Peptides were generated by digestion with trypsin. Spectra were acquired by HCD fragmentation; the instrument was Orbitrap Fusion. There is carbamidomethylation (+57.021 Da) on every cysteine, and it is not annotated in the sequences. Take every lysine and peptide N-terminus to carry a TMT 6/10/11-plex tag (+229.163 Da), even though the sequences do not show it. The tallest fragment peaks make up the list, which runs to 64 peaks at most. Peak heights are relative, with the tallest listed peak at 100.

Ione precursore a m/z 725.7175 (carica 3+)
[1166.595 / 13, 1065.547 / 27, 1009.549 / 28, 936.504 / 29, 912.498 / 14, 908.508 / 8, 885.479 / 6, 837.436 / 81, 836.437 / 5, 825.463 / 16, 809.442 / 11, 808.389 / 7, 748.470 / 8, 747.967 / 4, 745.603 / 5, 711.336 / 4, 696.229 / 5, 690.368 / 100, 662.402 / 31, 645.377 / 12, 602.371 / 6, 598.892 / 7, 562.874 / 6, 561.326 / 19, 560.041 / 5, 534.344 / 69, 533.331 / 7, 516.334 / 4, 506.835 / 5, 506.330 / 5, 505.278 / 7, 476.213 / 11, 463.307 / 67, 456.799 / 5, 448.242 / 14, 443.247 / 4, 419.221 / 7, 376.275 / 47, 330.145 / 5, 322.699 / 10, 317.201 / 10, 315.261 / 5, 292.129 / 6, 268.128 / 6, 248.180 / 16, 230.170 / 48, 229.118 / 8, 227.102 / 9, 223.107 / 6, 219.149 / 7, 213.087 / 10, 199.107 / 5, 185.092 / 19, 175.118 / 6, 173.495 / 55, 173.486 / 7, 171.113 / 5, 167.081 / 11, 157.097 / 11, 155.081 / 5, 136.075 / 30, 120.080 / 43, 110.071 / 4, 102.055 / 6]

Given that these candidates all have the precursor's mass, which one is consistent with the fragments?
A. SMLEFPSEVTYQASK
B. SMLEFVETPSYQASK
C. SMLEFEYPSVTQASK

Option B.

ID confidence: very strong
Peak labels:
immonium E: 102.055
immonium F: 120.080
immonium Y: 136.075
int. PS-CO: 157.097
int. PS-H2O: 167.081
int. TP-CO: 171.113
int. PS: 185.092
int. TP: 199.107
int. VE: 229.118
tag ion: 230.170
int. YQ: 292.129
b(1): 317.201
y(4)-H2O++: 322.699
y(1): 376.275
b(2): 448.242
y(2): 463.307
int. PSYQ: 476.213
y(7)++: 505.278
y(3)-H2O: 516.334
a(3): 533.331
y(3): 534.344
b(3): 561.326
y(4)-NH3: 645.377
y(4): 662.402
b(4): 690.368
a(5): 809.442
y(5): 825.463
b(5): 837.436
a(6): 908.508
y(6): 912.498
b(6): 936.504
y(7): 1009.549
b(7): 1065.547
b(8): 1166.595